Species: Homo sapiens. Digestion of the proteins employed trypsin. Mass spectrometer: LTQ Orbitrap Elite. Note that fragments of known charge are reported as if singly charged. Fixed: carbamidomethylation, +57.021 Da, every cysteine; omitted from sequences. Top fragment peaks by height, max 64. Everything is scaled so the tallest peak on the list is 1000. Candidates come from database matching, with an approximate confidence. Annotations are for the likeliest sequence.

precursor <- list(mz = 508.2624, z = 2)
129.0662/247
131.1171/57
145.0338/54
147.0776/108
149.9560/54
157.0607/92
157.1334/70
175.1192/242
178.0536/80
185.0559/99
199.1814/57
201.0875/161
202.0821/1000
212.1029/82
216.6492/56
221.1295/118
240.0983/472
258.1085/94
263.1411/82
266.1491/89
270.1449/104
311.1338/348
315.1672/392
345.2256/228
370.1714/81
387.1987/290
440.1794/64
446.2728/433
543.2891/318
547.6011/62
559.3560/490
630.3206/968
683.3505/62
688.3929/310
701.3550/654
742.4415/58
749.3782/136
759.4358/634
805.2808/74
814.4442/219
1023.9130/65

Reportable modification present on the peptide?
No reportable modification.

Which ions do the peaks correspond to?
y1 at 175.1192, y3 at 387.1987, y5 at 543.2891, y6 at 630.3206, y7 at 701.3550, y8 at 814.4442, b2 at 202.0821, b3 at 315.1672, y3-NH3 at 370.1714, y5-H2O^2+ at 263.1411, y7-H2O at 683.3505, b2-NH3 at 185.0559

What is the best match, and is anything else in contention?
SNLASGVPDR [99%]

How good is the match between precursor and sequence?
Expected m/z 508.2620; deviation +0.8 ppm.